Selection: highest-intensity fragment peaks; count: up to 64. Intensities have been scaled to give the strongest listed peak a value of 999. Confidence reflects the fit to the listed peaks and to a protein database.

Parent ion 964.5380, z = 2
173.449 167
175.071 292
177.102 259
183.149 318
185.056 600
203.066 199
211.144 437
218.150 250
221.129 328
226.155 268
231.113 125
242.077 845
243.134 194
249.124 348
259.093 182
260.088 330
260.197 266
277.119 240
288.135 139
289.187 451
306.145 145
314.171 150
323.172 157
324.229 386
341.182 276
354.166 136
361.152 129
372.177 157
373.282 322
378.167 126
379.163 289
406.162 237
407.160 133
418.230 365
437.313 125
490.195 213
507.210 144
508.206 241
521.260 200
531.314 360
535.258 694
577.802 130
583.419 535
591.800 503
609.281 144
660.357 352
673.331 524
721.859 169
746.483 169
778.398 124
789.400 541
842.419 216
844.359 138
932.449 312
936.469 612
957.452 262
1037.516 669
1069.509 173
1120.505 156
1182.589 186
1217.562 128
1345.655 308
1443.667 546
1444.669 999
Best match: KPN[Deamidated]NLNSYHLYPILLK - uncertain, 50%; or PKN[Deamidated]NLNSYHLYPILLK - outside chance, 35%; or KPNNLN[Deamidated]SYHLYPILLK - outside chance, 5%; or KPNN[Deamidated]LNSYHLYPILLK - outside chance, 5%
Precursor neutral mass: 1927.061 Da
Peak annotations for the leading candidate: 260.197: y_2 | 373.282: y_3 | 583.419: y_5 | 746.483: y_6 | 226.155: b_2 | 341.182: b_3 | 932.449: b_8 | 1069.509: b_9 | 535.258: b_9(2+) | 1182.589: b_10 | 591.800: b_10(2+) | 1345.655: b_11 | 673.331: b_11(2+) | 721.859: b_12(2+) | 778.398: b_13(2+) | 323.172: b_3-H2O | 324.229: internal PIL | 437.313: internal PILL

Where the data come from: Sample: Fusobacterium nucleatum subsp. nucleatum ATCC 23726. Sample conditions: strain: ATCC 23726; material: cells; genome: NZ_CP028109.1. Digested with trypsin. The peptide ions were fragmented by HCD; the mass spectrometer was Orbitrap Fusion.